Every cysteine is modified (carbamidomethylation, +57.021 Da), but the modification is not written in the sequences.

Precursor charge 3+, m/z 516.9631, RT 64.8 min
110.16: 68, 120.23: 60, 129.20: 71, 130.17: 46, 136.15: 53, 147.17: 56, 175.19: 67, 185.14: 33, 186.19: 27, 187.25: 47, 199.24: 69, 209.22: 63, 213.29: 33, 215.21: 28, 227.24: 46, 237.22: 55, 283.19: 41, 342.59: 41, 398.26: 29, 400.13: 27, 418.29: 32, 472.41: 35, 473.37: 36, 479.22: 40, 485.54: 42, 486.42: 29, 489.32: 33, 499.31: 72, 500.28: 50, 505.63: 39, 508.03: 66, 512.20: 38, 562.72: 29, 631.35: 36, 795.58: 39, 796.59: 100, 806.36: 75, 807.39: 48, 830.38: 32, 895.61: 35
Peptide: NPNVTSVEHVIVLK, probability 90%
Modifications: none
Molecular formula: C69H117N19O21
Monoisotopic mass: 1547.8671 Da
Mass error: +0.2 ppm
Explained intensity: 18%
Cleavages seen: 5 of 13
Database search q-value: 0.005
Order not fixed by the main ion series: P2-V4, S6-V10, I11-L13
Interpreted peaks: immonium H = 110.16; y(1)-H2O = 129.20; y(1) = 147.17; y(4) = 472.41; y(13)³⁺ = 479.22; y(9)²⁺ = 512.20; y(10)²⁺ = 562.72

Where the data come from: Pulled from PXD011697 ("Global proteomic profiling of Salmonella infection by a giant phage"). organism=Salmonella phage SPN3US. Conditions of this sample: material: cells; medium: M9CA medium with glucose. Digested with trypsin. Run on Orbitrap Fusion Lumos. Expect fragment mass errors of up to 0.5 m/z.